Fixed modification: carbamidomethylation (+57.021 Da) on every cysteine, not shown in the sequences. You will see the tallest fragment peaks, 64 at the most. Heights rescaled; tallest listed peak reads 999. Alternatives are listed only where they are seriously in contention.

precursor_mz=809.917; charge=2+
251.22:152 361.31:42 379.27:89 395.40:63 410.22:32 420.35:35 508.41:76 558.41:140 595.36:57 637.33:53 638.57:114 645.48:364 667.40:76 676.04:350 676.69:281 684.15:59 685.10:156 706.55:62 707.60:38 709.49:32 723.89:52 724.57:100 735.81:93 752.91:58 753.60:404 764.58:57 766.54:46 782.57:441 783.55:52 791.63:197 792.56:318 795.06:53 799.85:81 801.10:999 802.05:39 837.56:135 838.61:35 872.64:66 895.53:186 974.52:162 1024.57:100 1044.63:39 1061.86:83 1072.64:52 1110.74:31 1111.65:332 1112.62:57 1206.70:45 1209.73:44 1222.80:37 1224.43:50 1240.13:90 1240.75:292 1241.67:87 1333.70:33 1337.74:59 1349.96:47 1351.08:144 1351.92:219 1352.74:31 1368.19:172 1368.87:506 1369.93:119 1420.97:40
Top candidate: IHQESELHSYLTR(+6.02)
Posterior probability: 99%
Explained intensity: 68% | Backbone bonds with an ion: 11 of 12 | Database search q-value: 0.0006 | From protein: E3 ubiquitin-protein ligase CHIP (Stub1, Q9WUD1) | Protein positions: 156-168 | Organism: Mus musculus | Neutral mass: 1617.819 Da | Stretches of unproven order: T12-R13
Ion assignments: 395.40 [y3], 558.41 [y4], 645.48 [y5], 782.57 [y6], 895.53 [y7], 1024.57 [y8], 1111.65 [y9], 1240.75 [y10], 1368.87 [y11], 685.10 [y11(2+)], 753.60 [y12(2+)], 251.22 [b2], 379.27 [b3], 508.41 [b4], 595.36 [b5], 724.57 [b6], 837.56 [b7], 974.52 [b8], 1337.74 [b11], 764.58 [y6-18], 1222.80 [y10-18], 676.04 [y11-18(2+)], 361.31 [b3-18], 706.55 [b6-18], 1044.63 [b9-17], 1206.70 [b10-18], 801.10 [p-18(2+)], 707.60 [b6-18+i], 783.55 [y6+i], 838.61 [b7+i], 1112.62 [y9+i], 1241.67 [y10+i], 1369.93 [y11+i]

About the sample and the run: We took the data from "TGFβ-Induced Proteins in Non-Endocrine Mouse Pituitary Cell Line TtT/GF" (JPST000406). Source organism: Mus musculus. The study asks which proteins are induced by TGFβ in the mouse pituitary cell line TtT/GF, which has folliculostellate and pericyte-like properties. SILAC was used: vehicle-treated cells in light medium were mixed with heavy-labelled cells treated with TGFβ or with the TGFβ receptor I inhibitor SB431542, in three experiments, with fractionated samples measured twice. The digesting enzyme was trypsin. MS used: LTQ Orbitrap. Low-resolution MS/MS; allow 0.5 m/z on fragment masses.